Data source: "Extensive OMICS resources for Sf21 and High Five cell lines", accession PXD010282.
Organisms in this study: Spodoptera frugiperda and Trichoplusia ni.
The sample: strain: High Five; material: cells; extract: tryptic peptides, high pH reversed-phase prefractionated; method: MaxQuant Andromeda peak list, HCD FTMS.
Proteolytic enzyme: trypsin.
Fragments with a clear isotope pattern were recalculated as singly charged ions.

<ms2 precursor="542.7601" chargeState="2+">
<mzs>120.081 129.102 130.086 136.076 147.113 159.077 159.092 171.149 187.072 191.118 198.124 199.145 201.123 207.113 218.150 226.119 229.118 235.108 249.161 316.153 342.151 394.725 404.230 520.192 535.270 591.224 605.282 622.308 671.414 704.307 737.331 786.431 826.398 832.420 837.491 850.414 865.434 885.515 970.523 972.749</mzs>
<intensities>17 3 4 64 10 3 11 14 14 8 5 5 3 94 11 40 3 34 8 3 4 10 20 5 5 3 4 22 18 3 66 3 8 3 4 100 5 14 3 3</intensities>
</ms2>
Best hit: AYLDSMWAK
Certainty: 0.99
Other possibilities: -
Elemental formula: C50H73N11O14S
Cleavages seen: 7 of 8
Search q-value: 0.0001
Species: Trichoplusia ni
Precursor neutral mass: 1083.506 Da
Residues the ladder does not order: A1-Y2
Identified fragments:
* 129.102 = y1-H2O
* 130.086 = y1-NH3
* 136.076 = imm(Y)
* 147.113 = y1
* 159.092 = imm(W)
* 201.123 = y2-NH3
* 207.113 = a2
* 218.150 = y2
* 229.118 = internal LD
* 235.108 = b2
* 316.153 = internal LDS
* 404.230 = y3
* 535.270 = y4
* 622.308 = y5
* 737.331 = y6
* 850.414 = y7